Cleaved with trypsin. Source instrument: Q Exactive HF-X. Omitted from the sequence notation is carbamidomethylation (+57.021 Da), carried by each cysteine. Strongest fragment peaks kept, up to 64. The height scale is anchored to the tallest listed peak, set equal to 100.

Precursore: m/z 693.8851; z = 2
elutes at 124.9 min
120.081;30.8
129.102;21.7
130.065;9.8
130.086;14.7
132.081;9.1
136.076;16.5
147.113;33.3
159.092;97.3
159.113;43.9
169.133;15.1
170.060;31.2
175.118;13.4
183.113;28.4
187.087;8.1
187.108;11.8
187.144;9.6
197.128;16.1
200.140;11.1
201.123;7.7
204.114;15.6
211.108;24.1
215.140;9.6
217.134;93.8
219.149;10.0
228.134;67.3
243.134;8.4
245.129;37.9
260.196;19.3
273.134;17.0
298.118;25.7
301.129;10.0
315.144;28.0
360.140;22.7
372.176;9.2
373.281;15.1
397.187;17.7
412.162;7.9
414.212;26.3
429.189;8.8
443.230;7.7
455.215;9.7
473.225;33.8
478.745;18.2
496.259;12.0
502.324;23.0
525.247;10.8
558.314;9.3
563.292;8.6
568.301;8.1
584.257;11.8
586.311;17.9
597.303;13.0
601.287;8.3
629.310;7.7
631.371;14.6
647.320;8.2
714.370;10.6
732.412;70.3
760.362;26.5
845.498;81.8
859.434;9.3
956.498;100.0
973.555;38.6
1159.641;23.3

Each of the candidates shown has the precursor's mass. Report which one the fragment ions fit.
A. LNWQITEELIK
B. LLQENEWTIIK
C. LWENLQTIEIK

Selected: A, LNWQITEELIK.

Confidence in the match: very high, 99%
Peaks accounted for: 129.102 is y1-H2O; 130.086 is y1-NH3; 147.113 is y1; 159.092 is immonium W; 200.140 is a2; 211.108 is b2-NH3; 228.134 is b2; 260.196 is y2; 360.140 is int. TEE; 372.176 is int. EEL; 373.281 is y3; 397.187 is b3-NH3; 414.212 is b3; 429.189 is int. NWQ; 473.225 is int. ITEE; 502.324 is y4; 525.247 is b4-NH3; 631.371 is y5; 732.412 is y6; 845.498 is y7; 973.555 is y8; 1159.641 is y9